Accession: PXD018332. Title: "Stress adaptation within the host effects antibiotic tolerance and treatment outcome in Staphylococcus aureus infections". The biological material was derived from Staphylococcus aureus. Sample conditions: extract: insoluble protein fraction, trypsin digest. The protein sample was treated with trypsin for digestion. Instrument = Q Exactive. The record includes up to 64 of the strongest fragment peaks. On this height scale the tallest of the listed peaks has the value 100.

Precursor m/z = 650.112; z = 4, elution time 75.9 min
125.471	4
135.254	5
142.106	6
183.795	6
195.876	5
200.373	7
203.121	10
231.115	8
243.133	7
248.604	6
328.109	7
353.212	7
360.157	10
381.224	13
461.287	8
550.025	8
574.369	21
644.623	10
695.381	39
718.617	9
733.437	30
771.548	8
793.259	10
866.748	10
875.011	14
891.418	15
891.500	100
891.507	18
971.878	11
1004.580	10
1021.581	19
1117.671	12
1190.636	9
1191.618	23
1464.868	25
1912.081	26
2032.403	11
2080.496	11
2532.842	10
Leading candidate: MVELNVYNGIPHLLIPVVTNPHK
Confidence: 90%
Other contenders: none close
Mods: none; Formula: C120H193N31O31S; Bond coverage: 10 of 22; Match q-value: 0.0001; Protein: DNA translocase FtsK (ftsK, P64164); Taxon: Staphylococcus aureus; Stretches of unproven order: M1-V2, L4-V6, N8-I10, P11-L13, P16-V17, V18-N20, P21-K23
Labelled peaks: 203.121 [a2] | 231.115 [b2] | 360.157 [b3] | 381.224 [y3] | 461.287 [int(IPHL)] | 574.369 [int(PHLLI)] | 695.381 [y6] | 875.011 [y16²⁺] | 891.507 [y8] | 1004.580 [y9] | 1117.671 [y10] | 1464.868 [y13] | 1912.081 [y17]